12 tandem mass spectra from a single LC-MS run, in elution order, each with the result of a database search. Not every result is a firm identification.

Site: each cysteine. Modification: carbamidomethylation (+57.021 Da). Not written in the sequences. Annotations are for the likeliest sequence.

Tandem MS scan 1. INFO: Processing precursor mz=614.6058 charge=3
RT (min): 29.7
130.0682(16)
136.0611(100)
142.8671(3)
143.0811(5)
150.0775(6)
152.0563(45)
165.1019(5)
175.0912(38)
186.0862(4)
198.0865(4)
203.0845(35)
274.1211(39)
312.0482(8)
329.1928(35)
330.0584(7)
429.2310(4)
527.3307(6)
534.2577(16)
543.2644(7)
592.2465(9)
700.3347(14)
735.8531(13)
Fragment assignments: 143.0811: AA internal | 165.1019: y3²⁺ | 175.0912: a2 | 186.0862: AGG internal | 203.0845: b2 | 274.1211: b3 | 329.1928: y3 | 543.2644: y11-H3PO4²⁺ | 592.2465: y11²⁺ | 700.3347: y15-H3PO4²⁺ | 735.8531: y16-H3PO4²⁺
Possible identities: {"MAAAGGTVS(ph)GPSSACKPGR": "50%", "MAAAGGTVSGPSS(ph)ACKPGR": "20%", "MAAAGGTVSGPS(ph)SACKPGR": "15%", "other": "15%"}
Localization is not certain.

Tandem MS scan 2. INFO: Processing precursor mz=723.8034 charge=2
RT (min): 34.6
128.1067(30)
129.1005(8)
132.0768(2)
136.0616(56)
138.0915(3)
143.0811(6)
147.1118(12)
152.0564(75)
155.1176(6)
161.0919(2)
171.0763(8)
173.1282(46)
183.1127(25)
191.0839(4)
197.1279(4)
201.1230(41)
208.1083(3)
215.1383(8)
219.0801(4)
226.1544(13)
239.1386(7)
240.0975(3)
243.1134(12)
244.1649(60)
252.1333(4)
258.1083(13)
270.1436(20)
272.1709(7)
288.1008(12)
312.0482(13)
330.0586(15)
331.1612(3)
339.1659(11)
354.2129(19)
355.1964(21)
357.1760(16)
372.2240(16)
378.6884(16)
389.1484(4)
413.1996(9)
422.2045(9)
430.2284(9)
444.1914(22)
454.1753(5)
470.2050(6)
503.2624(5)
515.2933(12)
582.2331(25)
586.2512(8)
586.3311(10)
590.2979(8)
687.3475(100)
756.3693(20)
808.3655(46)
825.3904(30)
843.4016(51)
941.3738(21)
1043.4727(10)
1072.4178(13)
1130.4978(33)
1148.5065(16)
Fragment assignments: 129.1005: y1-H2O | 147.1118: y1 | 173.1282: a2 | 183.1127: b2-H2O | 191.0839: SM-CO internal | 201.1230: b2 | 219.0801: SM internal | 226.1544: y2-H2O | 244.1649: y2 | 270.1436: b3-H2O | 354.2129: y3-H2O | 355.1964: y3-NH3 | 357.1760: b4-H2O | 372.2240: y3 | 378.6884: y7-H3PO4²⁺ | 422.2045: y8-H3PO4²⁺ | 444.1914: PSMQ internal | 503.2624: y4 | 590.2979: y5 | 687.3475: y6 | 756.3693: y7-H3PO4 | 843.4016: y8-H3PO4 | 941.3738: y8 | 1072.4178: y9 | 1148.5065: y11-H3PO4
Possible identities: {"VTSSMSS(ph)PSMQPK": "99%"}

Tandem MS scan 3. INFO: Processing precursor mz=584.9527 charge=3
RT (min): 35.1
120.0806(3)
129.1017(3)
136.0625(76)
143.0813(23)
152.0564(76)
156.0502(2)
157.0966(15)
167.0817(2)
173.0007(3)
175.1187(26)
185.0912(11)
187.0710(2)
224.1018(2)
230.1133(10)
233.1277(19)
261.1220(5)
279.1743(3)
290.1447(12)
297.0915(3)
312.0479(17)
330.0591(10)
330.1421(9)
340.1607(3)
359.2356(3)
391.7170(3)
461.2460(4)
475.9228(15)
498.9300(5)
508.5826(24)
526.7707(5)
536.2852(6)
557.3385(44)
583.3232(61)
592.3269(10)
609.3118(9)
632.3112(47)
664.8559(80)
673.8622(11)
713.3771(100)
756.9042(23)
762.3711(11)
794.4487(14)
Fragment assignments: 143.0813: b2 | 157.0966: SP-CO internal | 167.0817: SP-H2O internal | 175.1187: y1 | 185.0912: SP internal | 230.1133: b3 | 233.1277: PY-CO internal | 261.1220: PY internal | 279.1743: y5²⁺ | 359.2356: y3 | 508.5826: y13³⁺ | 557.3385: y5 | 583.3232: y11-H3PO4²⁺ | 632.3112: y11²⁺ | 664.8559: y12-H3PO4²⁺ | 713.3771: y13-H3PO4²⁺ | 756.9042: y14-H3PO4²⁺ | 762.3711: y13²⁺ | 794.4487: y8-H3PO4
Possible identities: {"AASPYSQRPAS(ph)PTAIR": "99%"}

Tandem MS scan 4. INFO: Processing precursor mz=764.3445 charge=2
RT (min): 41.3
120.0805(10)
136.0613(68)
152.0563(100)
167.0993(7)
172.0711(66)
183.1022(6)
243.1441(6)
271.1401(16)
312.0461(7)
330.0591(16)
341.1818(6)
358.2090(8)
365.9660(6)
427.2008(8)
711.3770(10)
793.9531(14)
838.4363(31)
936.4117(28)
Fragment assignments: 120.0805: immonium F | 172.0711: b2 | 243.1441: a3 | 271.1401: b3 | 341.1818: y3-NH3 | 358.2090: y3 | 838.4363: y9-H3PO4 | 936.4117: y9
Possible identities: {"GNVFSSPTAAGT(ph)PNK": "70%", "GNVFSSPT(ph)AAGTPNK": "15%", "other": "15%"}
Localization is not certain.

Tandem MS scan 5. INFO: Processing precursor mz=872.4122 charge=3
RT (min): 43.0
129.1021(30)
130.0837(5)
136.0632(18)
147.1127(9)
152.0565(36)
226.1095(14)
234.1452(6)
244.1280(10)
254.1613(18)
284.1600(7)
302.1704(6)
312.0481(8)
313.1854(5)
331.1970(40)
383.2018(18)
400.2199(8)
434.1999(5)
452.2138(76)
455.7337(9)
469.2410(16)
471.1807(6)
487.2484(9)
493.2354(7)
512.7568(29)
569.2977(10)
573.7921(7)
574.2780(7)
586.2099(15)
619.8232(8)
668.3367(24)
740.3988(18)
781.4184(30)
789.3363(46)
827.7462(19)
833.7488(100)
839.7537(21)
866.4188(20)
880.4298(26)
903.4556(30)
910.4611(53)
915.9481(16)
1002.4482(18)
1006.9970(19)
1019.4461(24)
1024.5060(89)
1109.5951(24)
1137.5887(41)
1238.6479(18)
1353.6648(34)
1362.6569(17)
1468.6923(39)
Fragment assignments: 129.1021: y1-H2O | 147.1127: y1 | 234.1452: y2 | 244.1280: y5-H3PO4²⁺ | 254.1613: b2 | 284.1600: STL-H2O internal | 302.1704: STL internal | 313.1854: y3-H2O | 331.1970: y3 | 383.2018: b3 | 400.2199: y4-H3PO4 | 455.7337: b8²⁺ | 487.2484: y5-H3PO4 | 512.7568: b9²⁺ | 569.2977: b10²⁺ | 574.2780: y10²⁺ | 619.8232: b11²⁺ | 668.3367: b6 | 781.4184: b7 | 839.7537: p-H3PO4³⁺ | 880.4298: b15²⁺ | 910.4611: b8 | 915.9481: b16²⁺ | 1006.9970: b18-H2O²⁺ | 1019.4461: y9 | 1024.5060: b9 | 1109.5951: a10 | 1137.5887: b10 | 1238.6479: b11 | 1353.6648: b12 | 1468.6923: b13
Possible identities: {"RPEPSTLENITDDKYATVSS(ph)PSK": "90%", "RPEPSTLENITDDKYATVS(ph)SPSK": "5%"}
Localization is not certain.

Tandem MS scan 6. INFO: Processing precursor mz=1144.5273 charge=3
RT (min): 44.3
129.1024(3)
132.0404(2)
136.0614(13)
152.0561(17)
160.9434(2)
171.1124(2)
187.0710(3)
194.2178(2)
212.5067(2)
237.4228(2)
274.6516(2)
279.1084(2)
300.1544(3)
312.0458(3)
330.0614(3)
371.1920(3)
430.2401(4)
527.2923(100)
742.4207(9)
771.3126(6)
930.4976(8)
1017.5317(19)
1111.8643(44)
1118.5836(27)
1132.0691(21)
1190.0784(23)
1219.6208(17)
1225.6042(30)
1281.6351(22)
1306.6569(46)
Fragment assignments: 171.1124: b2 | 187.0710: GE internal | 300.1544: b3 | 371.1920: b4 | 430.2401: y4 | 527.2923: y5 | 742.4207: y7 | 771.3126: b8-H3PO4 | 930.4976: y9 | 1017.5317: y10 | 1111.8643: p-H3PO4³⁺ | 1118.5836: y11 | 1190.0784: y24²⁺ | 1219.6208: y12 | 1225.6042: y25²⁺ | 1306.6569: y13
Possible identities: {"LGEAS(ph)DSELADADKASVASEVSTTSSTSKPPTGR": "45%", "LGEASDS(ph)ELADADKASVASEVSTTSSTSKPPTGR": "40%", "other": "15%"}
Localization is not certain.

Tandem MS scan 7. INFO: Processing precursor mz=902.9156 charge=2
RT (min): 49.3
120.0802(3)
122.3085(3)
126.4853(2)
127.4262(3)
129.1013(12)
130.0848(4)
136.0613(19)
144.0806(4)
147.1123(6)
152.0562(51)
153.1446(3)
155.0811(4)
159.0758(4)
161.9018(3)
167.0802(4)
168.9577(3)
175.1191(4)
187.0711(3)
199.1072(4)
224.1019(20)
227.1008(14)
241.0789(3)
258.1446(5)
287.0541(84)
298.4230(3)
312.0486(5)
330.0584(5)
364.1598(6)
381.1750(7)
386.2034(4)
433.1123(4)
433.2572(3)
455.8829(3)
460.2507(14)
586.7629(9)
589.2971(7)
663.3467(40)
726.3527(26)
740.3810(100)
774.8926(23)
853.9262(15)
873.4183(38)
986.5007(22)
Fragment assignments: 120.0802: immonium F | 129.1013: y1-H2O | 130.0848: y1-NH3 | 147.1123: y1 | 155.0811: PG internal | 159.0758: b2 | 187.0711: EG internal | 199.1072: PE-CO internal | 227.1008: PE internal | 258.1446: y2-NH3 | 381.1750: PGPE internal | 386.2034: y3-NH3 | 460.2507: y4 | 589.2971: y5 | 663.3467: y11²⁺ | 726.3527: y6 | 740.3810: y13²⁺ | 774.8926: y14-H3PO4²⁺ | 853.9262: p-H3PO4²⁺ | 873.4183: y7 | 986.5007: y8
Possible identities: {"TGS(ph)PGPELLFHEGQQK": "99%"}

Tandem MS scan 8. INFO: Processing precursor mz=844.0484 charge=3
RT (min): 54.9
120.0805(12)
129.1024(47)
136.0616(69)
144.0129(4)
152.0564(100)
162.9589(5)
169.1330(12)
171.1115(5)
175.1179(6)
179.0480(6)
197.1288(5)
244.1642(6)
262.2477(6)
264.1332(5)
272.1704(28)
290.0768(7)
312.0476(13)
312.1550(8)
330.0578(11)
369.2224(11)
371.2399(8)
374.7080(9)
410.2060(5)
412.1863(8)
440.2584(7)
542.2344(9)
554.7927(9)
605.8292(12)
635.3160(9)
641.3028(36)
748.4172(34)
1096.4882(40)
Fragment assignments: 120.0805: immonium F | 171.1115: a2 | 175.1179: y1 | 272.1704: y2 | 369.2224: y3 | 374.7080: y7²⁺ | 440.2584: y4
Possible identities: {"TPPDTTFPEPTCLSAS(ph)PPNAPPR": "30%", "TPPDTTFPEPTCLS(ph)ASPPNAPPR": "15%", "T(ph)PPDTTFPEPTCLSASPPNAPPR": "10%", "other": "45%"}
Localization is not certain.

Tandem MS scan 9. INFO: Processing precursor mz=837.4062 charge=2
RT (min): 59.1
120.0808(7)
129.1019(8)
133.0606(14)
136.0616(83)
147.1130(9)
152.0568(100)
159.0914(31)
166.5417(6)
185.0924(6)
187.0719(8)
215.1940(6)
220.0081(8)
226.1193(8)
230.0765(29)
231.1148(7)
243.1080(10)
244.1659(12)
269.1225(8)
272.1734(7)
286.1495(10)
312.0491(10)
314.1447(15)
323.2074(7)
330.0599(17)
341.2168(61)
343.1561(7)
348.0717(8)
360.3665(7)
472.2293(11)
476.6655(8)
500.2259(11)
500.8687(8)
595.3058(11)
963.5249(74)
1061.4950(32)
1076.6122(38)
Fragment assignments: 129.1019: y1-H2O | 147.1130: y1 | 159.0914: immonium W | 226.1193: GPA internal | 243.1080: b4 | 244.1659: y2 | 286.1495: a5 | 314.1447: b5 | 323.2074: y3-H2O | 341.2168: y3 | 472.2293: a6 | 500.2259: b6 | 595.3058: b7-H2O | 963.5249: y11-H3PO4 | 1061.4950: y11 | 1076.6122: y12-H3PO4
Possible identities: {"GGAGAWLGGPAASLS(ph)PPK": "75%", "GGAGAWLGGPAAS(ph)LSPPK": "10%"}
Localization is not certain.

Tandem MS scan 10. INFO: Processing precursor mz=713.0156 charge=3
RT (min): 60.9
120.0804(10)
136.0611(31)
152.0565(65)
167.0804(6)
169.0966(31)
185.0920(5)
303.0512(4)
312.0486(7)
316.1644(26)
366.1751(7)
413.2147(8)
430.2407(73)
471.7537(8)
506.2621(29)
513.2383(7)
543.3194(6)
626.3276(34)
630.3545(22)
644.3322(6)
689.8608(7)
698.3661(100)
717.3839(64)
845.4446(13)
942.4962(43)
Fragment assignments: 120.0804: immonium F | 167.0804: PS-H2O internal | 169.0966: PA internal | 185.0920: PS internal | 316.1644: y3-NH3 | 366.1751: b5-H2O | 413.2147: y4-NH3 | 430.2407: y4 | 471.7537: y9²⁺ | 506.2621: y10-H3PO4²⁺ | 513.2383: b6-H2O | 543.3194: y5 | 626.3276: b7-H2O | 630.3545: y6 | 644.3322: b7 | 698.3661: y14-H3PO4²⁺ | 717.3839: y7 | 845.4446: y8 | 942.4962: y9
Possible identities: {"GGTPAFLPSSLS(ph)PQSSLPASR": "85%", "other": "15%"}

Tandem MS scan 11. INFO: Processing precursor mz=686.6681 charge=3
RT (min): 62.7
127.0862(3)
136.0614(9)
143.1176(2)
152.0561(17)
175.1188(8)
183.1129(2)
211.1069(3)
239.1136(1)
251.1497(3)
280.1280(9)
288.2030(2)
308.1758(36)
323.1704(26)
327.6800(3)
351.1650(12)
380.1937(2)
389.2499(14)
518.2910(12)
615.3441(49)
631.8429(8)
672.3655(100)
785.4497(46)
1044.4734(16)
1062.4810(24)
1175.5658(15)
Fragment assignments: 175.1188: y1 | 183.1129: a2 | 211.1069: b2 | 239.1136: HT internal | 251.1497: LH internal | 280.1280: b3-H2O | 288.2030: y2 | 308.1758: y5²⁺ | 327.6800: y6-H2O²⁺ | 351.1650: b4-H2O | 380.1937: ELH internal | 389.2499: y3 | 518.2910: y4 | 615.3441: y5 | 631.8429: y12-H3PO4²⁺ | 672.3655: y6 | 785.4497: y7 | 1062.4810: b11-H3PO4 | 1175.5658: b12-H3PO4
Possible identities: {"(pyro)-QVSASELHTS(ph)GILGPETLR": "45%", "(pyro)-QVSASELHT(ph)SGILGPETLR": "40%", "(pyro)-QVS(ph)ASELHTSGILGPETLR": "5%"}
Localization is not certain.

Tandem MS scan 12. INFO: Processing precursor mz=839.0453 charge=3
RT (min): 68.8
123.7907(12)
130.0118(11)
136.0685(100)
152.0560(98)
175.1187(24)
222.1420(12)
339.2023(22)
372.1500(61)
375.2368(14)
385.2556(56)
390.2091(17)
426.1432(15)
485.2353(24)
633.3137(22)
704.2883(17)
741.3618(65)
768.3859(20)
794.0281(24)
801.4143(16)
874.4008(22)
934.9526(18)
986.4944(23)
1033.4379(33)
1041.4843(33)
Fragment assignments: 175.1187: y1 | 339.2023: QLP internal | 372.1500: b3 | 375.2368: y3 | 485.2353: b4 | 633.3137: y5 | 986.4944: b8 | 1033.4379: y9-H3PO4
Possible identities: {"NEQLPLQYLADVDTS(ph)DEESIR": "55%", "NEQLPLQYLADVDT(ph)SDEESIR": "35%"}
Localization is not certain.

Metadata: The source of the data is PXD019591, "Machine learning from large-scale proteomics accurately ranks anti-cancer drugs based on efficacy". The sample derives from Homo sapiens. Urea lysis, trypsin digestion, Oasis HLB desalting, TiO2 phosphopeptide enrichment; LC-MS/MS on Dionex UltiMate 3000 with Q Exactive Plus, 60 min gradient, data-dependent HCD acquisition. Sample details: material: cancer cell line. Proteins were proteolysed with trypsin. Acquisition instrument: Q Exactive Plus.